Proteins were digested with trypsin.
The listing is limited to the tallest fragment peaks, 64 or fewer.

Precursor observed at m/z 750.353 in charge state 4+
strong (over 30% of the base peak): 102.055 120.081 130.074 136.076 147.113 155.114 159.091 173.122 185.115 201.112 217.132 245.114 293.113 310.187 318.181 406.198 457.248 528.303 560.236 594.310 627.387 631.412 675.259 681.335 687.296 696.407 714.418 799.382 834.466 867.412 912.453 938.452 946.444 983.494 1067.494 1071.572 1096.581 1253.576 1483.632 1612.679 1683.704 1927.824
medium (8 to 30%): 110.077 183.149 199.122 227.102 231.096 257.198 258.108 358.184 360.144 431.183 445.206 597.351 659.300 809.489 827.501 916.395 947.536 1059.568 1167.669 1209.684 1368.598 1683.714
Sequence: [Delta:H(2)C(2)]-KYPIVSIEDPFAEDDWEAWSHFYK
Conf.: 90%
Mods: an acetaldehyde adduct on the N-terminus; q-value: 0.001; Precursor neutral mass: 2997.383 Da; Order not fixed by the main ion series: K1-Y2, P3-V5, E8-D9, P10-F11, F22-Y23
What each peak is: {"Imm-E": 102.055, "Imm-F": 120.081, "Imm-Y": 136.076, "y1": 147.113, "Imm-W": 159.091, "b2": 318.181, "int. PFAE": 445.206, "y3": 457.248, "int. PFAED": 560.236, "y4": 594.310, "b5": 627.387, "int. PFAEDD": 675.259, "y5": 681.335, "b6-H2O": 696.407, "b6": 714.418, "b7-H2O": 809.489, "b7": 827.501, "y6": 867.412, "y7": 938.452, "y8": 1067.494, "b9": 1071.572, "y9": 1253.576, "y10": 1368.598, "y11": 1483.632, "y12": 1612.679, "y13": 1683.704, "y15": 1927.824}